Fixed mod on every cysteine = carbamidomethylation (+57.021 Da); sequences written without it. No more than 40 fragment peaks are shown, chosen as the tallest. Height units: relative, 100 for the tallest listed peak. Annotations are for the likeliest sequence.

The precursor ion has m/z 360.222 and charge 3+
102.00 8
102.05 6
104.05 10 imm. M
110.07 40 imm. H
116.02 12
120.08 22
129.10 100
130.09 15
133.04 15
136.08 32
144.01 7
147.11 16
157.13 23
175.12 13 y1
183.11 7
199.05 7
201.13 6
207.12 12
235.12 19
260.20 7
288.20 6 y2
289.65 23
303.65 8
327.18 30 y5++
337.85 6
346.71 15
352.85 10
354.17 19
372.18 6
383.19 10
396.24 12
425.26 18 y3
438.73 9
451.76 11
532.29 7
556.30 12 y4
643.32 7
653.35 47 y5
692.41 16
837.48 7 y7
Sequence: LKALPMHIR
Chance of being right: 99%
Runners-up: -
Elemental formula: C49H87N15O10S
Calculated monoisotopic mass: 1077.6481 Da
Explained intensity: 28%
Bond coverage: 6 of 8
Organism: Bos taurus
Specificity: one end was not made by the enzyme

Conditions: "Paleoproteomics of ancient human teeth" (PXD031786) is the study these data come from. Sampled organism(s): Homo sapiens. The sample: material: ancient tooth. Cleavage enzyme: trypsin. MS/MS acquired on Orbitrap Exploris 480.